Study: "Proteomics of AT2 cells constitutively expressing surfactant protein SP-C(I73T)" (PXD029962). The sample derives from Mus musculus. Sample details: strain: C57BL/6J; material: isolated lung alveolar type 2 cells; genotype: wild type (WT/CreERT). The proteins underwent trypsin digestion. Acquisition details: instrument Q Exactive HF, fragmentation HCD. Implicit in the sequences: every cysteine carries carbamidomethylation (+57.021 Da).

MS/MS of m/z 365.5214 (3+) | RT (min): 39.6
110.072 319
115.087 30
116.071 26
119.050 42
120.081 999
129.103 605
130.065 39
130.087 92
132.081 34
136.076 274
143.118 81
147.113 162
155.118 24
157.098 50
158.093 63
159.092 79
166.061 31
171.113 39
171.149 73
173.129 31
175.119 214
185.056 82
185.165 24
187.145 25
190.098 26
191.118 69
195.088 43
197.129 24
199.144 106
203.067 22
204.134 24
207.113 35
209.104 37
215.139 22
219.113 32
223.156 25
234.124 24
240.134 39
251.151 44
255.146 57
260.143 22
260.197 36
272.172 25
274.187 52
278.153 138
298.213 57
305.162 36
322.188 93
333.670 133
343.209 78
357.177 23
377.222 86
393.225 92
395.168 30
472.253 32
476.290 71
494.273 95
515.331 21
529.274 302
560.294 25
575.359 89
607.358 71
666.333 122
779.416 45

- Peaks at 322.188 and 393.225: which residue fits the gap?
  That is a gap of 71.037, so it matches alanine (A) (residue mass 71.037).

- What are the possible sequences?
  DDEKLTAFR
Match confidence: 0.99

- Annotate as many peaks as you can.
  imm F = 120.08, y1 = 175.12, y4 = 494.27, y2 = 322.19, y3 = 393.23, y5 = 607.36, y1-NH3 = 158.09, y2-NH3 = 305.16, a2 = 203.07
Likely co-fragmented peptide: FAVLHGEAPR/3 at m/z 366.20, with b2 = 219.11, y2 = 272.17, y3 = 343.21, y4 = 472.25, y5 = 529.27, y6 = 666.33, y7 = 779.42